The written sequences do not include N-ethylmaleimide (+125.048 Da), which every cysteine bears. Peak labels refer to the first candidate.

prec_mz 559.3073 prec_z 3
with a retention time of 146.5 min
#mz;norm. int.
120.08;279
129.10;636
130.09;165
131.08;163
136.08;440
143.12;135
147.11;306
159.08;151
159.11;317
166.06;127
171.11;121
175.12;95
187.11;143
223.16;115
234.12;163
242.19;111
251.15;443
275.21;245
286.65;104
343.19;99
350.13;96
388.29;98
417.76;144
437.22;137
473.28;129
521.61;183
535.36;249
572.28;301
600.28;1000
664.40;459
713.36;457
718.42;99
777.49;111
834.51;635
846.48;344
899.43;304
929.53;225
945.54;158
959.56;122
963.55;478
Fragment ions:
120.08  F immonium
129.10  y1-H2O
130.09  y1-NH3
136.08  Y immonium
143.12  internal GI-CO
147.11  y1
171.11  internal GI
223.16  a2
242.19  internal LK
251.15  b2
275.21  y2
350.13  internal ADY
388.29  y3
417.76  y7^2+
437.22  b4
473.28  y8-H2O^2+
521.61  y13^3+
535.36  y4
572.28  a5
600.28  b5
664.40  y5
713.36  b6
777.49  y6
834.51  y7
899.43  b8
945.54  y8-H2O
963.55  y8
Sequence: LHADYIEGIEFLKK (confidence 99%)
Monoisotopic mass: 1674.8981 Da | Mass error: +1.2 ppm | Bonds covered: 12 of 13 | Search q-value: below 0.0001 | From protein: E3 ubiquitin-protein ligase UBR1 (Ubr1, Q9VX91) | Position in protein: 1305-1318 | Neutral mass: 1674.900 Da

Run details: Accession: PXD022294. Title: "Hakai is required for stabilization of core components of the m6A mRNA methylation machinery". Sample: Drosophila melanogaster. Cleaved with trypsin. Spectra were recorded on Q Exactive Plus using HCD fragmentation.